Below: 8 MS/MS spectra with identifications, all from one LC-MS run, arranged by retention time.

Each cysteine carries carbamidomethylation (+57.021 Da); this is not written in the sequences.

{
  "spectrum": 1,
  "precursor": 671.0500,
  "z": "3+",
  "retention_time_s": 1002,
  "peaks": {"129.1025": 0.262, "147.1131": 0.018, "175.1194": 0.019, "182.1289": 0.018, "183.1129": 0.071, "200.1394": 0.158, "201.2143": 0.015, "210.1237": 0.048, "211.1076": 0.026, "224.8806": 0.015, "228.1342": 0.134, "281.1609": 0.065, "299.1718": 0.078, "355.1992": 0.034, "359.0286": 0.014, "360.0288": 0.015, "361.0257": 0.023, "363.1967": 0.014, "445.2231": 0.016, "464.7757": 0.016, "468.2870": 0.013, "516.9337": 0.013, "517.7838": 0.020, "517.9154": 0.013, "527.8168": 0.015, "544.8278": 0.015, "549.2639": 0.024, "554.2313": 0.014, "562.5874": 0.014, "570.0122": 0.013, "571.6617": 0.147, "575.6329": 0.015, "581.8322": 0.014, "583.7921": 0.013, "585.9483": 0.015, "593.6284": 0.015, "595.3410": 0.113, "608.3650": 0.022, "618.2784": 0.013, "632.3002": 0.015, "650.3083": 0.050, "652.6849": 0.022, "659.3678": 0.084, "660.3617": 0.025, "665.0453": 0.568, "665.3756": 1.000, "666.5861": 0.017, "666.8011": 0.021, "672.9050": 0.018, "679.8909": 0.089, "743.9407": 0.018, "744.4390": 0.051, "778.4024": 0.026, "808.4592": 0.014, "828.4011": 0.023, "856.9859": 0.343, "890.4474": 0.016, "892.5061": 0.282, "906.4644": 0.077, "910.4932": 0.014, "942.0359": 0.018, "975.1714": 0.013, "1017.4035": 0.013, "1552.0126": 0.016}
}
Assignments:
p-NH3+++	665.3756
p-H2O+++	665.0453
y15++	856.9859
y16++	892.5061
a2	200.1394
y15+++	571.6617
b2	228.1342
y16+++	595.3410
y12++	679.8909
b3	299.1718
y8	906.4644
b3-H2O	281.1609
y6	650.3083
b2-H2O	210.1237
internal PEK	355.1992
y7	778.4024
b2-NH3	211.1076
y5	549.2639
b11-H2O++	608.3650
y9++	517.7838
y1	175.1194
b12-NH3++	672.9050
y13++	743.9407
y17++	942.0359
y8-NH3++	445.2231
y6-H2O	632.3002
b10-NH3++	544.8278
b17-NH3++	910.4932
y14++	808.4592
y3	363.1967
y10++	581.8322
Best hit: QVAPEKPVKKQKTGETSR 0.99
Mods: none; Backbone bonds with an ion: 14 of 17; Source protein: Activated RNA polymerase II transcriptional coactivator p15 (SUB1, P53999); Position in protein: 30-47

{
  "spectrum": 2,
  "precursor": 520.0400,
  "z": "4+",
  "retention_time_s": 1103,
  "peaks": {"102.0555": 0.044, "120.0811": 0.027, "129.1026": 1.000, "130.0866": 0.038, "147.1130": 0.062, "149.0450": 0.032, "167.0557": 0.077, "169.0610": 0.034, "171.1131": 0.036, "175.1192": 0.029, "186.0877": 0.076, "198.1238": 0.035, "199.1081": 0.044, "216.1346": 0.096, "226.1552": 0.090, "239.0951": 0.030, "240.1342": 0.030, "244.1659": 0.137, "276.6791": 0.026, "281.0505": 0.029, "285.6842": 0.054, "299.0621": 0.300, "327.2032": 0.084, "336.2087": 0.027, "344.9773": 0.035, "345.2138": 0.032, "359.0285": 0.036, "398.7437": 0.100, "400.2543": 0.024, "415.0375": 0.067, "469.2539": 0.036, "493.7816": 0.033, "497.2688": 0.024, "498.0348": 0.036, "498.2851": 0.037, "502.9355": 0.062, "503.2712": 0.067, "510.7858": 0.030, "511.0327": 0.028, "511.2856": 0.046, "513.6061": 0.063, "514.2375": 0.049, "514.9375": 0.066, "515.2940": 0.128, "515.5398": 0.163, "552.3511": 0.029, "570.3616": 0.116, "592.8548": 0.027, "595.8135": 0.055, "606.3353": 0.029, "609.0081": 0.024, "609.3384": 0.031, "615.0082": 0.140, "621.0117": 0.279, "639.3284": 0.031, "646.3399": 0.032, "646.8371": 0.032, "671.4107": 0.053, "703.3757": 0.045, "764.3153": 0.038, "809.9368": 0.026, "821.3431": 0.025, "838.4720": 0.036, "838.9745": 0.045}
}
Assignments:
y1-H2O	129.1026
y16+++	621.0117
p-NH3++++	515.5398
y2	244.1659
p-H2O++++	515.2940
y5	570.3616
b2	216.1346
y2-H2O	226.1552
y3-H2O	327.2032
b13+++ isotope	503.2712
b13+++	502.9355
y1	147.1130
y5++	285.6842
y6	671.4107
b12++	703.3757
y14++ isotope	838.9745
imm E	102.0555
b2-NH3	199.1081
y1-NH3	130.0866
y17++++ isotope	498.2851
b12+++	469.2539
y14++	838.4720
y17++++	498.0348
b2-H2O	198.1238
y3	345.2138
b11++	639.3284
y5-H2O	552.3511
y6++	336.2087
y10++	592.8548
imm F	120.0811
y5-H2O++	276.6791
y7++	400.2543
Best hit: SKGQESFKKQEKTPKTPK as its M+1 isotope 0.85
Mods: none; Backbone bonds with an ion: 10 of 17; Source protein: Nucleophosmin (NPM1, P06748); Position in protein: 222-239

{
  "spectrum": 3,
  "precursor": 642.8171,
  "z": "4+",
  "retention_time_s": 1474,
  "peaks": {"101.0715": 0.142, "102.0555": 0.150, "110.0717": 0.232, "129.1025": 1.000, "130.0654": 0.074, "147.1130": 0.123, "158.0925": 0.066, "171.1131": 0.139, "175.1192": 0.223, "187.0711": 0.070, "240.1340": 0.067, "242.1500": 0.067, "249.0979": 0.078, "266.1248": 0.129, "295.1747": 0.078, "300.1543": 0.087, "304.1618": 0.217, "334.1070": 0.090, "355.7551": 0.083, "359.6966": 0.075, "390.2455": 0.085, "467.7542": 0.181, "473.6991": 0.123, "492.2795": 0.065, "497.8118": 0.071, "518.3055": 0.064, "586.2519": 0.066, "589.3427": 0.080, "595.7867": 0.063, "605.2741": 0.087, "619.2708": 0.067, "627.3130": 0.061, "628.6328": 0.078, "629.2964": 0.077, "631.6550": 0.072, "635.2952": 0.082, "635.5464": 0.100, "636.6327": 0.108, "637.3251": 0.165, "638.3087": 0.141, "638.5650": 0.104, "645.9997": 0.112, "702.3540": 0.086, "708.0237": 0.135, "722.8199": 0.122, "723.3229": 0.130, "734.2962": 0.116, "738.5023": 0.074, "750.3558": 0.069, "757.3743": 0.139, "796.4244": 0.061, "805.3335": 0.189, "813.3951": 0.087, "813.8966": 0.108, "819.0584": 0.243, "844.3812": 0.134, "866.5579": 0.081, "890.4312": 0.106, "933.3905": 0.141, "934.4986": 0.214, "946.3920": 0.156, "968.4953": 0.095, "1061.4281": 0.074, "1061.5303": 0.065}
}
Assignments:
y1-H2O	129.1025
y21+++	819.0584
y8	934.4986
y8++	467.7542
imm E	102.0555
imm Q	101.0715
p-H2O++++	638.3087
b2	171.1131
y18+++	708.0237
y1	147.1130
y17+++	645.9997
p-NH3++++	638.5650
y17++	968.4953
internal GEM(ox)	334.1070
b3	300.1543
y18++	1061.5303
y14++	796.4244
Best hit: LGEM(ox)WSEQSAKDKQPYEQKAAK 0.90
Mods: oxidation on M4; Backbone bonds with an ion: 8 of 21; Source protein: High mobility group protein B2 (HMGB2, P26583); Position in protein: 129-150

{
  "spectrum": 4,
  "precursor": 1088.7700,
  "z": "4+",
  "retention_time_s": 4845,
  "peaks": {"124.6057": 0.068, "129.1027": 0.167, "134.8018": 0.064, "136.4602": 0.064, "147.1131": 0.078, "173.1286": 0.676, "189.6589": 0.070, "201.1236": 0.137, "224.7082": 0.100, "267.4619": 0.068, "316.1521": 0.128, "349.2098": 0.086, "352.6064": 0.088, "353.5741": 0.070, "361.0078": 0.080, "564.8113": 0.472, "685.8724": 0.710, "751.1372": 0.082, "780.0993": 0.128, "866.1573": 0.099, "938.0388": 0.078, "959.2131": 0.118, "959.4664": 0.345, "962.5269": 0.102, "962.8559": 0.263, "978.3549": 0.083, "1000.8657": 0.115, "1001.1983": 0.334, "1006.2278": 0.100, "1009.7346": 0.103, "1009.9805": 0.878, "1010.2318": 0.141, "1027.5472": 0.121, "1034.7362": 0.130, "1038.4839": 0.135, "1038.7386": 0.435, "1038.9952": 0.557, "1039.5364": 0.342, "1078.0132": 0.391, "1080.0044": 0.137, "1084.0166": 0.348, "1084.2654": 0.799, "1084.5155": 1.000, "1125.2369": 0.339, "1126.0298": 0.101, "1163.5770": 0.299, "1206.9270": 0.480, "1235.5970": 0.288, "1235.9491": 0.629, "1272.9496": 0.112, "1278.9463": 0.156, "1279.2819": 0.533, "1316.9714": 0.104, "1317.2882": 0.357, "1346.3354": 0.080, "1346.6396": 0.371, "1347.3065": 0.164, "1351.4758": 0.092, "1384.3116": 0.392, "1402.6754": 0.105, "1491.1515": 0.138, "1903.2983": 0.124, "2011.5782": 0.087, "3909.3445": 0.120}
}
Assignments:
p-NH3++++ isotope	1084.5155
y35++++ isotope	1009.9805
p-NH3++++	1084.2654
y12++	685.8724
a2	173.1286
y36++++ 2nd isotope	1038.9952
y10++	564.8113
y36++++ isotope	1038.7386
y36+++	1384.3116
p-H2O++++	1084.0166
y29+++	1125.2369
y26+++ isotope	1001.1983
y30+++	1163.5770
y32+++	1235.5970
y25+++ isotope	962.8559
y1-H2O	129.1027
y35++++ 2nd isotope	1010.2318
b26++	1491.1515
b2	201.1236
y36++++	1038.4839
y21+++	780.0993
b3	316.1521
y19++	1027.5472
y26+++	1000.8657
y34+++	1316.9714
y35++++	1009.7346
y25+++	962.5269
b12	1351.4758
y3	349.2098
b9	978.3549
y1	147.1131
Best hit: SLDSDESEDEEDDYQQKRKGVEGLIDIENPNRVAQTTK as its M+1 isotope 0.90
Mods: none; Backbone bonds with an ion: 14 of 37; Source protein: 28 kDa heat- and acid-stable phosphoprotein (PDAP1, Q13442); Position in protein: 57-94

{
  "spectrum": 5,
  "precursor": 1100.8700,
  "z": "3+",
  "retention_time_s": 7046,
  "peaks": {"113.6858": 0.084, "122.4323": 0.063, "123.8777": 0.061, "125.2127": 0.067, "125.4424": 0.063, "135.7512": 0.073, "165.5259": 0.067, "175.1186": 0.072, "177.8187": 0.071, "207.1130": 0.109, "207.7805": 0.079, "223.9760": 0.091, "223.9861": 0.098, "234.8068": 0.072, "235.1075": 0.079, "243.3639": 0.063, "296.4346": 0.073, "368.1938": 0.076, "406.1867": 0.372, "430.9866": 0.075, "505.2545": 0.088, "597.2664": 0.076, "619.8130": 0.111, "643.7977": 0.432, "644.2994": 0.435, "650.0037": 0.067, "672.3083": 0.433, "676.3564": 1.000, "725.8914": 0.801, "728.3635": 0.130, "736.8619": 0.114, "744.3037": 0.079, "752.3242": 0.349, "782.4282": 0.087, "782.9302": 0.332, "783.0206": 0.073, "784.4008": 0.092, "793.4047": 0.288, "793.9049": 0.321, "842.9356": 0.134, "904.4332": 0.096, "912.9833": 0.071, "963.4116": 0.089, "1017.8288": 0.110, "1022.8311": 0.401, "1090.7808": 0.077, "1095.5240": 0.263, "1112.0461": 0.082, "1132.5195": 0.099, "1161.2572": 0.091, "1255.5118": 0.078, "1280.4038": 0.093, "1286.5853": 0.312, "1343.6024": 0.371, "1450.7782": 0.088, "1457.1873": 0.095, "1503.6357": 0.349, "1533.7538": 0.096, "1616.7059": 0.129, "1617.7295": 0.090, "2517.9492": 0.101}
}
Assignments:
y13++ isotope	644.2994
y14++	672.3083
y13++	643.7977
y30+++	1022.8311
y3	406.1867
y14	1343.6024
y15++	752.3242
y15	1503.6357
b15++ isotope	793.9049
y13	1286.5853
b15++	793.4047
b16++	842.9356
y16	1616.7059
b14++	736.8619
a2	207.1130
y11	1132.5195
y9	904.4332
y30++	1533.7538
b15-H2O++	784.4008
y4	505.2545
y22++	1112.0461
b2	235.1075
y1	175.1186
Best hit: AYPPTSMSRSPPTVLVICGPGNNGGDGLVCAR 0.90
Mods: only the fixed ones; Backbone bonds with an ion: 13 of 31; Source protein: NAD(P)H-hydrate epimerase (NAXE, Q8NCW5); Position in protein: 98-129

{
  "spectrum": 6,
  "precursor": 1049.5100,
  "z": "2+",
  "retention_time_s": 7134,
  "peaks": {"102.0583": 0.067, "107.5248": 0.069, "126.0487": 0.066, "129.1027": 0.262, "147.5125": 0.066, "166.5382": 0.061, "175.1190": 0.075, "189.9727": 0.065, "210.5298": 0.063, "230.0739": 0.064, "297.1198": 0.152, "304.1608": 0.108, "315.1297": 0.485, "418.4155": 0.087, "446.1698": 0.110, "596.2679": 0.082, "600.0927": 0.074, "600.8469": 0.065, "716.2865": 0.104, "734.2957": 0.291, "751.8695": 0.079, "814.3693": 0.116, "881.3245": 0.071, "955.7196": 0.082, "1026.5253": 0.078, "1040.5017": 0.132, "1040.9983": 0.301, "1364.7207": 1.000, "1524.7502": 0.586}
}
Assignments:
y11	1364.7207
y12	1524.7502
b3	315.1297
p-NH3++	1040.9983
b6	734.2957
b3-H2O	297.1198
p-H2O++	1040.5017
y6	814.3693
b4	446.1698
y2	304.1608
b6-H2O	716.2865
y4	596.2679
y8	1026.5253
y1	175.1190
Best hit: EANMKCPQIVIAFYEER 0.99
Mods: only the fixed ones; Backbone bonds with an ion: 9 of 16; Source protein: Chromobox protein homolog 3 (CBX3, Q13185); Position in protein: 155-171

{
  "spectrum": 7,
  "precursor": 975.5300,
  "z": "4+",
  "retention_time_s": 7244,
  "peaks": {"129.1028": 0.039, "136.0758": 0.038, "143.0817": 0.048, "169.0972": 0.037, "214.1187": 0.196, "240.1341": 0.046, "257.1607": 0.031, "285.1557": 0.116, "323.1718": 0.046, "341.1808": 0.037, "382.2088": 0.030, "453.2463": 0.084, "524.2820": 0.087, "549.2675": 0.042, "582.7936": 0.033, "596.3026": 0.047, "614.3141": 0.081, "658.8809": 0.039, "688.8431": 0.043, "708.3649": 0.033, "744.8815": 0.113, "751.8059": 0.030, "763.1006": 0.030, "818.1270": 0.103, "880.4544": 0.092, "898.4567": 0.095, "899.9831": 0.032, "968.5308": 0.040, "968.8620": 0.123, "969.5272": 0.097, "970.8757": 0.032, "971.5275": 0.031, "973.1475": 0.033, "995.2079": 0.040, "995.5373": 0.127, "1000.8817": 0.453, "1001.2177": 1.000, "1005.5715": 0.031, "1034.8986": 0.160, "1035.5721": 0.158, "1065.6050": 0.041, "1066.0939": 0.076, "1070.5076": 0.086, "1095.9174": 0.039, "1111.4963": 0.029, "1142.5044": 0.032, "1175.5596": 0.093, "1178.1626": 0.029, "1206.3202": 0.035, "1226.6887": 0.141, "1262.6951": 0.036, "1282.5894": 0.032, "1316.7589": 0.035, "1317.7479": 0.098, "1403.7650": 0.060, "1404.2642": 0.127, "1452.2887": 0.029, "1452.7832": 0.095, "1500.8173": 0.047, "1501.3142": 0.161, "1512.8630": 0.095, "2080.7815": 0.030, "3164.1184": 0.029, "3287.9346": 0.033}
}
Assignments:
y29+++ isotope	1001.2177
y29+++	1000.8817
b3	214.1187
y29++ isotope	1501.3142
y23++	1226.6887
y27++ isotope	1404.2642
y28+++ isotope	968.8620
b4	285.1557
y23+++	818.1270
b11	898.4567
y28++ isotope	1452.7832
b11-H2O	880.4544
b7	524.2820
b6	453.2463
y27++	1403.7650
b2	143.0817
y29++	1500.8173
internal AAP	240.1341
internal PPQ	323.1718
internal PPPEGA	549.2675
y20++	1065.6050
y28+++	968.5308
y12++	658.8809
y1-H2O	129.1028
internal PAAT	341.1808
y12	1316.7589
b9-H2O	708.3649
y9	1005.5715
a4	257.1607
b5	382.2088
y28++	1452.2887
y22++	1178.1626
Best hit: AAAAPAATTATPPPEGAPPQPGVHNLPVPTLFGTVKQTPK as its M+1 isotope 0.90
Mods: none; Backbone bonds with an ion: 14 of 39; Source protein: Zinc finger CCCH domain-containing protein 4 (ZC3H4, Q9UPT8); Position in protein: 1225-1264

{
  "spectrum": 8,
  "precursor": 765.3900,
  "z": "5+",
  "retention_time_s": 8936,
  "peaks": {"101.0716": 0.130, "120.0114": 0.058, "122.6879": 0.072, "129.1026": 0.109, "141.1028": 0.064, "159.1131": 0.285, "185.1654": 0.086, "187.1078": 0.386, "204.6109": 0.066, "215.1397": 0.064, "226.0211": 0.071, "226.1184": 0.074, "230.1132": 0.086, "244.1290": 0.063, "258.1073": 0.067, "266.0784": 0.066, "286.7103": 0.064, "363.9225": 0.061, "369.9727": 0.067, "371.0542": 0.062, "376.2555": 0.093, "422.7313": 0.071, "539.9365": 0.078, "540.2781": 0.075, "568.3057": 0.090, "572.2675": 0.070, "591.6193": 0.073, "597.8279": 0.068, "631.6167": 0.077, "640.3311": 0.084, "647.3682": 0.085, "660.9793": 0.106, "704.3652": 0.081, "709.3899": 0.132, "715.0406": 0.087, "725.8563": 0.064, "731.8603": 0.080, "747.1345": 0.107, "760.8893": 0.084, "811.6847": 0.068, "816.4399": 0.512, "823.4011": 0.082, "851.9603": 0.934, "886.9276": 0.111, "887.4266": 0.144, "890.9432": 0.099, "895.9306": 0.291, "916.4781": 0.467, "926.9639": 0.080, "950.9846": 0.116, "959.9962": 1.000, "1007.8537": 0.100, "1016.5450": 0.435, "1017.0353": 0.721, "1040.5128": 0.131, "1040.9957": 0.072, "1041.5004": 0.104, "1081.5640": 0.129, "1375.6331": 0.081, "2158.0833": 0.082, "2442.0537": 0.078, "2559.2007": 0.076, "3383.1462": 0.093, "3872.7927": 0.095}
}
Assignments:
y19++	959.9962
y17++	851.9603
y16++	816.4399
y18++	916.4781
y20++	1016.5450
b2	187.1078
b18++	895.9306
a2	159.1131
b18-NH3++	887.4266
y14++	709.3899
imm Q	101.0716
y19-H2O++	950.9846
b18-H2O++	886.9276
y1-H2O	129.1026
y3	376.2555
y17+++	568.3057
internal TQ	230.1132
y6	647.3682
y19+++	640.3311
b26-H2O	2559.2007
b3-H2O	226.1184
y8-H2O++	422.7313
b6	572.2675
internal QE	258.1073
b3	244.1290
Best hit: VSGAQEMVSSAKDTVATQLSEAVDATRGAVQSGVDKTK as its M+1 isotope 0.90
Mods: none; Backbone bonds with an ion: 11 of 37; Source protein: Perilipin-3 (PLIN3, O60664); Position in protein: 129-166

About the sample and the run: Taxon: Homo sapiens. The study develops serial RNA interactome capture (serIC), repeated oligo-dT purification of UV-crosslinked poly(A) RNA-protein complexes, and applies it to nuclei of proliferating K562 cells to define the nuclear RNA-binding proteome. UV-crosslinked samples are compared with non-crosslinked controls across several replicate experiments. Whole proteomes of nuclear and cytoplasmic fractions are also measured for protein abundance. Sample conditions: strain: K562; material: cytoplasmic fraction; extract: total protein; method: nanoLC-MS/MS Q Exactive Plus, data-dependent. Digestion of the proteins employed trypsin. Dissociation method: HCD.